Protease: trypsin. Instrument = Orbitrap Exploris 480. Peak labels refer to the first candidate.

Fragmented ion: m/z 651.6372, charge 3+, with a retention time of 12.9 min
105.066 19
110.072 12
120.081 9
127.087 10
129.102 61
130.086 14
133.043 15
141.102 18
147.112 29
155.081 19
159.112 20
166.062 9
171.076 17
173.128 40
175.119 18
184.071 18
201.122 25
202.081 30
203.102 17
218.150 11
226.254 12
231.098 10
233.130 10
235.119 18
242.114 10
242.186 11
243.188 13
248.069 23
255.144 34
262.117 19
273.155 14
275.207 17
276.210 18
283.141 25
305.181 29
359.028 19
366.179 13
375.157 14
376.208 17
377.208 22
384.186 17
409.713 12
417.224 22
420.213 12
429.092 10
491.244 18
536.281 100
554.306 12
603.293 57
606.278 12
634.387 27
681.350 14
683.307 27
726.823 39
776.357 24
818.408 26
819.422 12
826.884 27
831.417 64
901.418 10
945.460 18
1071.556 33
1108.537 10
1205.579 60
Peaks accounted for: 147.112 y(1) | 218.150 y(2) | 305.181 y(3) | 420.213 y(4) | 491.244 y(5) | 606.278 y(6) | 831.417 y(8) | 945.460 y(9) | 1205.579 y(11) | 603.293 y(11)++ | 683.307 y(12)++ | 726.823 y(13)++ | 776.357 y(14)++ | 826.884 y(15)++ | 202.081 b(3) | 129.102 y(1)-H2O | 130.086 y(1)-NH3 | 201.122 y(2)-NH3 | 184.071 b(3)-H2O | 283.141 b(4)-H2O | 384.186 b(5)-H2O | 133.043 immonium C(cam)
What it could be:
#1 GGSVTVSC(+57.02)PYNPKDAN(+0.98)SAK, very high
PTMs: carbamidomethylation on C8 and deamidation on N16
Calculated mass: 1951.8946 Da
Backbone bonds with an ion: 14 of 18
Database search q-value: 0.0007
Neutral mass: 1951.890 Da
Residues whose order the peaks leave open: G1-S3, P9-Y10, P12-K13